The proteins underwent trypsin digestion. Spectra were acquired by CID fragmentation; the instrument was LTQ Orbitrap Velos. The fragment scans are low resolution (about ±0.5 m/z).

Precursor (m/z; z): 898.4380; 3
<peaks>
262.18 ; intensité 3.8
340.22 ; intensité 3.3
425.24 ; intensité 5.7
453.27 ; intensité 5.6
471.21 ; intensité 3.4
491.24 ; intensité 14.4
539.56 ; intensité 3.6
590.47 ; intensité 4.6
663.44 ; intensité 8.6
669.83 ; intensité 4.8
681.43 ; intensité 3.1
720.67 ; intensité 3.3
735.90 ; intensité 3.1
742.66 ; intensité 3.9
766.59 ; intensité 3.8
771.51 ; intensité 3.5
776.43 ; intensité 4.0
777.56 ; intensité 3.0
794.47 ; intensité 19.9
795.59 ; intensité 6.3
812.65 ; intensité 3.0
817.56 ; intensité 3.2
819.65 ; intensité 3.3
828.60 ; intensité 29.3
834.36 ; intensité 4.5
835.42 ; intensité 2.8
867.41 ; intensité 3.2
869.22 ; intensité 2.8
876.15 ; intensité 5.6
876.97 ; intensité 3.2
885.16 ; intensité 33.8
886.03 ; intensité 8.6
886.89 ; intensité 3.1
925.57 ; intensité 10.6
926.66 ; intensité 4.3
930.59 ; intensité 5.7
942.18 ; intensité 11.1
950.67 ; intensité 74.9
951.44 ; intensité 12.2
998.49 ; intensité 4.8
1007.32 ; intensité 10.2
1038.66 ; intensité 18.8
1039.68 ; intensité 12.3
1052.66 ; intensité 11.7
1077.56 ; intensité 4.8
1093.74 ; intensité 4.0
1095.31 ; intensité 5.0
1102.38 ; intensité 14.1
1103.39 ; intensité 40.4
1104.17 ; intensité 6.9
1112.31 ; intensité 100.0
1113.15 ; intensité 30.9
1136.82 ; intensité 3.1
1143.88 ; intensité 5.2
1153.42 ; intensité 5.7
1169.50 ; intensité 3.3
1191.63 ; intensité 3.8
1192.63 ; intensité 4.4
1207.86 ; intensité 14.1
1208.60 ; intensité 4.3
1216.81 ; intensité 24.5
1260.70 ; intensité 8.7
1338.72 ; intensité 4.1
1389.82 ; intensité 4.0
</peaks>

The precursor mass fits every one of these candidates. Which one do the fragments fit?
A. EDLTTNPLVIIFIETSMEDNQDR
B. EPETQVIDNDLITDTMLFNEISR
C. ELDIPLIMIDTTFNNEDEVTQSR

Choice C, ELDIPLIMIDTTFNNEDEVTQSR. For the b and y ions, the match counts are 4 for A, 6 for B and 21 for C.

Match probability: 0.99
Ion assignments: 262.18 y2, 491.24 y4, 590.47 y5, 834.36 y7, 1077.56 y9, 1191.63 y10, 1338.72 y11, 828.60 y14++, 885.16 y15++, 950.67 y16++, 1007.32 y17++, 1112.31 y19++, 471.21 b4, 681.43 b6, 794.47 b7, 925.57 b8, 1038.66 b9, 930.59 b16++, 1052.66 b18++, 1102.38 b19++, 1216.81 b21++, 340.22 b3-H2O, 453.27 b4-H2O, 663.44 b6-H2O, 776.43 b7-H2O, 1207.86 b21-H2O++, 795.59 b7 isotope, 835.42 y7 isotope, 926.66 b8 isotope, 1039.68 b9 isotope